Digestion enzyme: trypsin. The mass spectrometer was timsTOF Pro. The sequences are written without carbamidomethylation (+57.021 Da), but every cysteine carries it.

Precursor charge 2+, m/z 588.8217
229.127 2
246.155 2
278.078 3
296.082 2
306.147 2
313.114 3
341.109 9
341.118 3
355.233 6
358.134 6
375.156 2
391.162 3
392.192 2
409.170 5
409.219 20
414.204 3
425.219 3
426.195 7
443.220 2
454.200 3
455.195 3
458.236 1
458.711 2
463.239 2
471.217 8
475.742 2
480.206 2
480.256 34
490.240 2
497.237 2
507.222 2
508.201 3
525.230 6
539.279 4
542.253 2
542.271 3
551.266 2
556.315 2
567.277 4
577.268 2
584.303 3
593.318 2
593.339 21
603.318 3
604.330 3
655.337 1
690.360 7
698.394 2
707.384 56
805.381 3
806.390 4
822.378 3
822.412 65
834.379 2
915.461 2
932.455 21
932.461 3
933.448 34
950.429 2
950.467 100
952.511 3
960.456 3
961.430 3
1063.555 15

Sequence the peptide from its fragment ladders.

Precursor record: m/z 588.8217 | charge 2+ | neutral mass 1175.629 Da.

The y series goes from the C-terminus, and its starting value is water plus a proton (19.018):
y2 246.155: +227.137 = possibly A + R, or L/I + N, or Q + V
y3 409.219: +163.064 = Y
y4 480.256: +71.037 = A
y5 593.339: +113.083 = L/I
y6 707.384: +114.045 = N
y7 822.412: +115.028 = D
y8 950.467: +128.055 = Q
y9 1063.555: +113.088 = L/I
Gap between the last y ion and the whole peptide (MH+): 113.08 = L/I

The b ions, taken from the N-terminus, build up from a proton (1.007):
b? 355.233: +354.226 = residues left unassigned
b? 584.303: +229.070 = possibly D + N

Sequence with mass gaps: LLQDNLAY<gap 227.137>. Any L could be I.

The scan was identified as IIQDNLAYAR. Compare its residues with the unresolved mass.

Gap 227.137 -> AR (227.138)
Peptide mass: 1175.630 Da (calculated).

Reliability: 0.99
Peak assignments:
mz,ion
246.16,y2 +AR
409.22,y3 +Y
480.26,y4 +A
593.34,y5 +L
707.38,y6 +N
822.41,y7 +D
950.47,y8 +Q
475.74,y8²⁺
1063.56,y9 +I
355.23,b3 +IIQ
584.30,b5 +DN
229.13,y2-NH3
392.19,y3-NH3
690.36,y6-NH3
805.38,y7-NH3
932.46,y8-H2O
933.45,y8-NH3
567.28,b5-NH3
306.15,int(AYA)
358.13,int(QDN)
471.22,int(IQDN)